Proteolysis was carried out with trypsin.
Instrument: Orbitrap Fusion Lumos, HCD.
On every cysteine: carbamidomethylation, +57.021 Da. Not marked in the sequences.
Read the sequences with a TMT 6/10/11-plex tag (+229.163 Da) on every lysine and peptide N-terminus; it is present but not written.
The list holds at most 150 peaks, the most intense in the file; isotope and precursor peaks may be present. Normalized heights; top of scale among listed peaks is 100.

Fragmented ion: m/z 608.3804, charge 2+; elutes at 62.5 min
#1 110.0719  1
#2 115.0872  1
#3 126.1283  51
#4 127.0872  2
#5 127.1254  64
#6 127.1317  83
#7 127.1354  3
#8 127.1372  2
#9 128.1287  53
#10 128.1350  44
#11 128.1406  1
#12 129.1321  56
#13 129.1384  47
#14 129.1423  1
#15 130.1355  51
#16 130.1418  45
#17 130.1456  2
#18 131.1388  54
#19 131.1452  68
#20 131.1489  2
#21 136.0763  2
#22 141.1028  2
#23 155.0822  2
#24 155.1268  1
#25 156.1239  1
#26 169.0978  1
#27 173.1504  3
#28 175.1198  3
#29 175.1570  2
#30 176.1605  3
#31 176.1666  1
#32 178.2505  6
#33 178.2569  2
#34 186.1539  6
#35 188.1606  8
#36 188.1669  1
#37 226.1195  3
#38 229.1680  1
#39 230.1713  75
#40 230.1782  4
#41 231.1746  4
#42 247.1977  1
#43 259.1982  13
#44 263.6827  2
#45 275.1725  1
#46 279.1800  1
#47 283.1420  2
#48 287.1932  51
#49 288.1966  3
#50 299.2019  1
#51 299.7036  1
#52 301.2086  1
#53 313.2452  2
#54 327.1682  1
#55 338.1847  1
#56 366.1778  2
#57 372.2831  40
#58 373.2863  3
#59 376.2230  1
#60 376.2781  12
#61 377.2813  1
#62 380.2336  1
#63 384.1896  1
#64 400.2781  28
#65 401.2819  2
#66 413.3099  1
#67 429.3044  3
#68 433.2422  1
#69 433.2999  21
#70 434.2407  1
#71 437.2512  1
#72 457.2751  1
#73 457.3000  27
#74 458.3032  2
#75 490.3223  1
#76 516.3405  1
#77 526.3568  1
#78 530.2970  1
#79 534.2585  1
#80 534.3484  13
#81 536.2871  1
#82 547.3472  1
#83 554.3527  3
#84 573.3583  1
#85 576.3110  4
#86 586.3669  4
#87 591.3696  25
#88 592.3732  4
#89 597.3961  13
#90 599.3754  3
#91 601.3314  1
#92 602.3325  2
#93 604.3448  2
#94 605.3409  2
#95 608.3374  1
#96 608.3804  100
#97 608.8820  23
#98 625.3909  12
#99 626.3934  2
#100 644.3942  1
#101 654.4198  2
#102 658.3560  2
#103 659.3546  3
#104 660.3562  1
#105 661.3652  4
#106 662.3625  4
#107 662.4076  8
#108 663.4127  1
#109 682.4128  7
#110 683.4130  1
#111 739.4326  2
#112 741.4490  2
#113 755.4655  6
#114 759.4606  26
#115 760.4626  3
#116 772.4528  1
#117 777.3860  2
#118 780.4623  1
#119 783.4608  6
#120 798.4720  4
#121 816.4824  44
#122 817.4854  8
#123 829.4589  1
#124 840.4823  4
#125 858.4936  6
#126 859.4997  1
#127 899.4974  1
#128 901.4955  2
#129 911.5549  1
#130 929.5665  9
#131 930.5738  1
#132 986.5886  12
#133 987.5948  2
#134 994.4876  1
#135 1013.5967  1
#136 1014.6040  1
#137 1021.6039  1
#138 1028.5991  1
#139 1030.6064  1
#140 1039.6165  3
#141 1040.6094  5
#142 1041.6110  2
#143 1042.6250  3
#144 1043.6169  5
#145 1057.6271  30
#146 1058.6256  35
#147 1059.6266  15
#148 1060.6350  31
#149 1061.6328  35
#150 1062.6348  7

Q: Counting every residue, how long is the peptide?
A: A total of 9 residues.

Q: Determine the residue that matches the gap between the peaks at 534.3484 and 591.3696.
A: The two peaks differ by 57.0212; this matches glycine (G), residue mass 57.0215.

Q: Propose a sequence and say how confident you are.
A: GIGPAGTGK
Certainty: firm

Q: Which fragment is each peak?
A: 126.13 reporter | 127.09 int GP-CO | 127.13 reporter | 127.13 reporter | 127.14 reporter | 127.14 reporter | 128.13 reporter | 128.14 reporter | 128.14 reporter | 129.13 reporter | 129.14 reporter | 129.14 reporter | 130.14 reporter | 130.14 reporter | 130.15 reporter | 131.14 reporter | 131.15 reporter | 131.15 reporter | 141.10 int PA-CO | 155.08 int GP | 169.10 int PA | 226.12 int GPA | 230.17 intact tag | 231.17 intact tag isotope | 259.20 a(1)+ | 283.14 int GPAG | 287.19 b(1)+ | 288.20 b(1)+ isotope | 327.17 int PAGT | 372.28 a(2)+ | 373.29 a(2)+ isotope | 376.28 y(1)+ | 377.28 y(1)+ isotope | 380.23 y(6)++ | 384.19 int PAGTG | 400.28 b(2)+ | 401.28 b(2)+ isotope | 429.30 a(3)+ | 433.30 y(2)+ | 457.30 b(3)+ | 458.30 b(3)+ isotope | 516.34 y(3)-H2O+ | 526.36 a(4)+ | 534.35 y(3)+ | 554.35 b(4)+ | 573.36 y(4)-H2O+ | 591.37 y(4)+ | 592.37 y(4)+ isotope | 597.40 a(5)+ | 599.38 p-H2O++ | 608.38 p++ | 608.88 p++ isotope | 625.39 b(5)+ | 626.39 b(5)+ isotope | 644.39 y(5)-H2O+ | 654.42 a(6)+ | 662.41 y(5)+ | 663.41 y(5)+ isotope | 682.41 b(6)+ | 683.41 b(6)+ isotope | 741.45 y(6)-H2O+ | 755.47 a(7)+ | 759.46 y(6)+ | 760.46 y(6)+ isotope | 783.46 b(7)+ | 798.47 y(7)-H2O+ | 816.48 y(7)+ | 817.49 y(7)+ isotope | 840.48 b(8)+ | 911.55 y(8)-H2O+ | 929.57 y(8)+ | 930.57 y(8)+ isotope

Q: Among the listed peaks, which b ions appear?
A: b1, b2, b3, b4, b5, b6, b7 and b8.

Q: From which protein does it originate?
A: PhoH-like protein (Dhaf_4280, B8FUL5), residues 132 to 140.

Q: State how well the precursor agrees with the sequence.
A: The theoretical m/z is 608.3767, which gives an error of +6.1 ppm.